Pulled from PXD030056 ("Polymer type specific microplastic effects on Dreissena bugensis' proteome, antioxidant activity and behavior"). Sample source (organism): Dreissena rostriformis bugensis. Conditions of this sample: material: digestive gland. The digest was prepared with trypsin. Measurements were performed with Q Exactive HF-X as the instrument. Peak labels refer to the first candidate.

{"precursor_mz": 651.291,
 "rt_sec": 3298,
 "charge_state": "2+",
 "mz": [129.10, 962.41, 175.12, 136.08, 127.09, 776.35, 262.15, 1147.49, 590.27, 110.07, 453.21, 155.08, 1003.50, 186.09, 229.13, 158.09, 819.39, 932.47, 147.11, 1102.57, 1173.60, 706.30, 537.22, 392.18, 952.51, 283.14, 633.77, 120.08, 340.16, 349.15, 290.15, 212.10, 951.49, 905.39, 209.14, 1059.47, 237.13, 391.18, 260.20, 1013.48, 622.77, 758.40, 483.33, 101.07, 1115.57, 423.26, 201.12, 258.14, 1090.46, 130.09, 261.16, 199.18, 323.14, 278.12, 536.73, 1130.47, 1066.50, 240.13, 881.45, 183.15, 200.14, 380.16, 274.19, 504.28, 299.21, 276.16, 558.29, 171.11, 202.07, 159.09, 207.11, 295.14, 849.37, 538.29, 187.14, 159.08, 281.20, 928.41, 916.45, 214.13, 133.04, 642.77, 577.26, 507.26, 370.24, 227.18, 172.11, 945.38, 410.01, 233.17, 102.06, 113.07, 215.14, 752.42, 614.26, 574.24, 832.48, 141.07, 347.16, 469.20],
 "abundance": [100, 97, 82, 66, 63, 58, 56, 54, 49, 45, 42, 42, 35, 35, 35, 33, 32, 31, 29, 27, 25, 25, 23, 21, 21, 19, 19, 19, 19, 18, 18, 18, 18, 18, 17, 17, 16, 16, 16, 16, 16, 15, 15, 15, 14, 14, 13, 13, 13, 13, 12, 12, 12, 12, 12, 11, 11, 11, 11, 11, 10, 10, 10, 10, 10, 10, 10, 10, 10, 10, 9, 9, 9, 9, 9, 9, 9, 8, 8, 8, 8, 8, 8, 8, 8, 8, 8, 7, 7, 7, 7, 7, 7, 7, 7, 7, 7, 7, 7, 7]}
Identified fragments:
101.07  immonium Q
102.06  immonium E
110.07  immonium H
127.09  a2
136.08  immonium Y
155.08  b2
158.09  y1-NH3
159.09  immonium W
175.12  y1
186.09  internal GQ
212.10  b3
283.14  internal PGQ
290.15  y2
323.14  b4-NH3
340.16  b4
380.16  b5-NH3
453.21  y3
469.20  internal PGQGE
536.73  y8-H2O++
537.22  y8-NH3++
590.27  y4
614.26  y10-NH3++
622.77  y10++
642.77  p-NH3++
776.35  y5
849.37  b8
905.39  y6
945.38  y7-NH3
962.41  y7
1090.46  y8
1130.47  y9-NH3
1147.49  y9
Sequences that fit:
* GPGQGEWHYDR (good, 90%)
Mods: none; Bonds covered: 10 of 10; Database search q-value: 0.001; Source protein: Ferritin (DPMN_109292, A0A9D4KAD2); Location: 157-167; Neutral mass: 1300.567 Da; Specificity: one end was not made by the enzyme